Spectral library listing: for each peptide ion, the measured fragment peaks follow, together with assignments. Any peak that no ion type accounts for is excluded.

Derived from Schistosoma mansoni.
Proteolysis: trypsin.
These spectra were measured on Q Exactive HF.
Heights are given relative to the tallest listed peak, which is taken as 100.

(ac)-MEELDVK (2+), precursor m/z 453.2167
72.0811; 49 immonium V | 84.0446; 12 immonium E-18 |
84.0812; 17 immonium K-17 | 86.0969; 100 immonium L/I |
102.0549; 16 immonium E | 104.0531; 39 immonium M |
129.1022; 16 y1-18 | 130.0860; 12 y1-17 |
146.0629; 44 a1 | 147.1127; 21 y1 |
174.0578; 13 b1 | 229.1179; 7 internal-LD |
241.0813; 3 internal-EE-18 | 246.1806; 36 y2 |
259.0919; 6 internal-EE | 340.1507; 3 internal-ELD-18 |
358.1623; 4 internal-ELD | 361.2082; 13 y3 |
474.2926; 10 y4 | 487.2040; 5 internal-EELD |
603.3368; 6 y5 | 714.3622; 5 y6-18 |
732.3766; 12 y6
Estimated confidence: 99%

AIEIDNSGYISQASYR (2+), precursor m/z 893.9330
136.0754; 3 immonium Y | 157.1333; 47 a2 |
175.1183; 10 y1 | 185.1280; 49 b2 |
215.1385; 7 internal-IE-28 | 229.1179; 5 internal-ID |
243.1337; 5 internal-IE | 314.1702; 35 b3 |
425.2142; 5 y3 | 496.2513; 10 y4 |
711.3401; 57 y6 | 824.4211; 63 y7 |
987.4860; 28 y8 | 1044.5062; 89 y9 |
1131.5352; 26 y10 | 1245.5811; 41 y11 |
1360.6099; 100 y12 | 1473.6881; 24 y13
Estimated confidence: 99%

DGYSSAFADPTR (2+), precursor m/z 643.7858
120.0810; 9 immonium F | 136.0754; 100 immonium Y |
158.0919; 2 y1-17 | 171.1126; 3 internal-PT-28 |
173.0553; 2 b2 | 175.1187; 18 y1 |
199.1064; 2 internal-PT | 251.1030; 4 internal-YS |
308.1246; 2 a3 | 336.1190; 5 b3 |
356.1943; 4 y3-17 | 373.2184; 68 y3 |
405.1394; 4 b4-18 | 488.2460; 5 y4 |
559.2837; 14 y5 | 706.3487; 30 y6 |
777.3888; 19 y7 | 864.4152; 37 y8 |
951.4515; 42 y9
Estimated confidence: 99%

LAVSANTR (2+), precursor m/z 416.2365
87.0556; 2 immonium N | 143.1179; 3 internal-AV-28 |
157.1332; 34 a2 | 158.0921; 1 y1-17 |
159.1122; 2 internal-VS-28 | 171.1122; 2 internal-AV |
175.1184; 9 y1 | 185.1279; 37 b2 |
187.1073; 3 internal-VS | 276.1663; 1 y2 |
390.2082; 4 y3 | 461.2439; 18 y4 |
530.2662; 1 y5-18 | 531.2512; 2 y5-17 |
548.2772; 93 y5 | 629.3373; 4 y6-18 |
630.3198; 2 y6-17 | 647.3447; 100 y6 |
718.3822; 47 y7
Estimated confidence: 99%

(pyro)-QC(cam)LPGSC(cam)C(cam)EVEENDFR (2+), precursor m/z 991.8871
155.0813; 10 internal-PG | 175.1189; 20 y1 |
242.1133; 13 internal-PGS | 272.0695; 41 b2 |
322.1864; 100 y2 | 402.1429; 12 internal-PGSC(cam) |
437.2128; 13 y3 | 450.1116; 8 internal-C(cam)C(cam)E |
551.2544; 16 y4 | 670.7375; 12 y10-17(2+) |
680.2993; 48 y5 | 691.2164; 20 internal-PGSC(cam)C(cam)E |
809.3391; 77 y6 | 908.4119; 26 y7 |
1037.4534; 21 y8 | 1197.4772; 58 y9 |
1357.5117; 27 y10 | 1444.5527; 22 y11 |
1501.5754; 28 y12 | 1598.6071; 85 y13
Estimated confidence: 99%